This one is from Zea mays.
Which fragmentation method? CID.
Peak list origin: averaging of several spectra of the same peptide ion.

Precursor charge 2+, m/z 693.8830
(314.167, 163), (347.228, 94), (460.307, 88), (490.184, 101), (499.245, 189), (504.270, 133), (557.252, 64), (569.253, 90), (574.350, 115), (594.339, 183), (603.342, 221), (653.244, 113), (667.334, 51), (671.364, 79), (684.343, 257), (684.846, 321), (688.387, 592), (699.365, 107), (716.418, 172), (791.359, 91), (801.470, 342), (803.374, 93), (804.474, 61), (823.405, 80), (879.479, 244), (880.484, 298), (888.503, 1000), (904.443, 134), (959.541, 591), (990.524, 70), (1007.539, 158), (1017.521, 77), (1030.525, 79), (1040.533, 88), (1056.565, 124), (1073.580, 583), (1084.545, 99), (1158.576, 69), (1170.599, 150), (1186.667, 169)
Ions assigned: 347.23 y3+ +ISK, 460.31 y4+ +L, 574.35 y5+ +N, 688.39 y6+ +N, 801.47 y7+ +I, 888.50 y8+ +S, 959.54 y9+ +A, 1073.58 y10+ +N, 1186.67 y11+ +L, 314.17 b3+ +AEL, 499.25 b5+ +NA, 699.37 b7+ +SI, 1040.53 b10+ +NNL, 671.36 y6-NH3+, 1056.57 y10-NH3+, 569.25 b6-NH3+
Best candidate: AELNASINNLISK, 99%
Share of listed intensity explained: 57%; Cleavages seen: 9 of 12; Residues whose order the peaks leave open: A1-E2, I11-K13